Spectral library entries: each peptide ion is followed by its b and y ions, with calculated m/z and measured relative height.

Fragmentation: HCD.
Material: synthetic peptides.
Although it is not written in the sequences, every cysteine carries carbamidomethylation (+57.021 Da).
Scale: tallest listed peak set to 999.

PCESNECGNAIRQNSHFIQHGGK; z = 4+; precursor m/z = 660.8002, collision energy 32
147.1128 327 y1
204.1343 190 y2
258.0907 999 b2
261.1557 418 y3
387.1333 290 b3
398.2146 475 y4
462.2459 270 y8^2
526.2732 249 y5
639.3573 504 y6
641.9833 380 y17^3
667.9479 105 b17^3
684.9976 158 y18^3
704.8633 207 y12^2
717.2509 189 b6
723.0118 172 y19^3
748.3287 120 b19^3
752.0225 410 y20^3
761.4053 119 y13^2
786.4257 653 y7
795.0367 738 y21^3
815.8385 163 b14^2
848.3802 606 y22^3
853.9453 119 y15^2
859.3545 183 b15^2
882.4561 475 y16^2
923.4846 155 y8
962.4714 465 y17^2
1127.5302 212 y20^2

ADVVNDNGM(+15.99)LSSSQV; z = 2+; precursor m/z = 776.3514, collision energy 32
118.0863 76 y1
187.0713 129 b2
246.1448 203 y2
286.1397 999 b3
333.1768 113 y3
385.2082 192 b4
420.2089 60 y4
620.3250 49 y6
785.3424 66 b8
932.3778 77 b9

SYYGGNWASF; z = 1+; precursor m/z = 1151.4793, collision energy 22
251.1026 26 b2
253.1183 27 y2
414.1660 34 b3
471.1874 24 b4
510.2347 140 y4
528.2089 29 b5
642.2518 300 b6
681.2991 101 y6
738.3206 374 y7
828.3311 972 b7
899.3682 999 b8
901.3839 775 y8
986.4003 538 b9
1064.4473 20 y9

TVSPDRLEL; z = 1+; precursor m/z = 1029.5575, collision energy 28
530.3297 999 y4
656.3362 237 b6
742.4094 123 y6
829.4414 84 y7
898.4629 589 b8

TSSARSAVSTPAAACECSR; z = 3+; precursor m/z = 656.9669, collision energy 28
175.1190 21 y1
189.0870 49 b2
262.1510 19 y2
331.1668 23 b7^2
356.1311 60 y5^2
380.7010 28 b8^2
391.6496 47 y6^2
422.1816 73 y3
424.2170 9 b9^2
427.1682 33 y7^2
462.6867 7 y8^2
474.7409 26 b10^2
503.2572 8 b5
511.2131 999 y9^2
523.2673 24 b11^2
551.2242 125 y4
558.7858 70 b12^2
561.7369 70 y10^2
594.3044 60 b13^2
629.8229 18 b14^2
661.3264 50 b7
711.2549 337 y5
760.3948 186 b8
782.2920 400 y6
847.4268 117 b9
853.3291 360 y7
890.9069 29 y17^2
924.3662 200 y8
948.4745 623 b10
1021.4190 463 y9
1116.5643 46 b12
1122.4667 7 y10
1187.6014 22 b13
1209.4987 18 y11
1258.6385 23 b14

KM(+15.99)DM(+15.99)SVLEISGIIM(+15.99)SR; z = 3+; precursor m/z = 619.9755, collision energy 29
175.1190 40 y1
205.0968 11 y3^2
261.6389 39 y4^2
262.1510 84 y2
276.1376 14 b2
313.1196 15 b5^2
318.1809 52 y5^2
362.6538 88 b6^2
390.2076 96 y7^2
391.1646 12 b3
409.1864 211 y3
419.1959 113 b7^2
446.7497 44 y8^2
483.7172 315 b8^2
522.2704 590 y4
538.2000 30 b4
540.2592 60 b9^2
583.7752 117 b10^2
625.2320 79 b5
692.3760 846 y6
724.3004 380 b6
779.4080 999 y7
791.8944 20 y14^2
837.3845 264 b7
892.4921 182 y8
966.4271 727 b8
1021.5347 151 y9
1079.5111 71 b9
1134.6188 31 y10
1166.5432 16 b10
1223.5647 70 b11

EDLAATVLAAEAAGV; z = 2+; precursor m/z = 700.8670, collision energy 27
118.0863 230 y1
175.1077 739 y2
245.0768 303 b2
246.1448 298 y3
317.1819 187 y4
358.1609 266 b3
429.1980 180 b4
446.2245 150 y5
500.2351 262 b5
517.2617 196 y6
588.2988 224 y7
601.2828 180 b6
701.3828 999 y8
813.4352 140 b8
884.4724 347 b9
955.5095 206 b10
1084.5521 251 b11
1155.5892 182 b12

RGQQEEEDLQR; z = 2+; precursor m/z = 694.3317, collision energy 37
175.1190 476 y1
214.1299 27 b2
300.1484 5 b5^2
303.1775 69 y2
342.1884 54 b3
364.6697 11 b6^2
416.2616 820 y3
429.1910 14 b7^2
470.2470 75 b4
486.7045 19 b8^2
531.2885 118 y4
599.2896 141 b5
660.3311 91 y5
728.3322 160 b6
789.3737 102 y6
857.3748 141 b7
918.4163 54 y7
972.4017 999 b8
1046.4749 39 y8
1085.4858 152 b9
1174.5334 28 y9
1213.5443 117 b10
1231.5549 157 y10

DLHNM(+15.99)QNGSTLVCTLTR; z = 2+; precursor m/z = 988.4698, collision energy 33
175.1190 454 y1
366.1772 999 b3
480.2201 329 b4
490.2984 139 y4
627.2555 92 b5
650.3290 515 y5
749.3975 138 y6
862.4815 137 y7
874.4144 581 y15^2
963.5292 149 y8
1107.5826 516 y10
1221.6256 473 y11
1349.6842 156 y12

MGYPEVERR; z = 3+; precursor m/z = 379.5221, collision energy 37
166.1137 135 y2^2
175.1190 798 y1
189.0692 90 b2
230.6350 9 y3^2
280.1692 264 y4^2
331.2201 156 y2
344.6905 76 y5^2
352.1326 10 b3
393.2169 999 y6^2
460.2627 49 y3
474.7485 63 y7^2
503.2592 163 y8^2
559.3311 87 y4
688.3737 84 y5
785.4265 115 y6

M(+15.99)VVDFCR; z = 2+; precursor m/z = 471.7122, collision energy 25
175.1190 40 y1
247.1111 299 b2
335.1496 60 y2
346.1795 165 b3
348.6603 30 y5^2
398.1945 3 y6^2
461.2065 25 b4
482.2180 180 y3
597.2449 488 y4
608.2748 2 b5
696.3134 999 y5
795.3818 93 y6

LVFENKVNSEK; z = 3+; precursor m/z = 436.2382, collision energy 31
147.1128 466 y1
213.1598 237 b2
409.7220 160 y7^2
474.2433 211 y8^2
477.2303 193 y4
547.7775 999 y9^2
576.2988 219 y5
597.3117 320 y10^2
704.3937 98 y6
818.4366 259 y7
947.4792 120 y8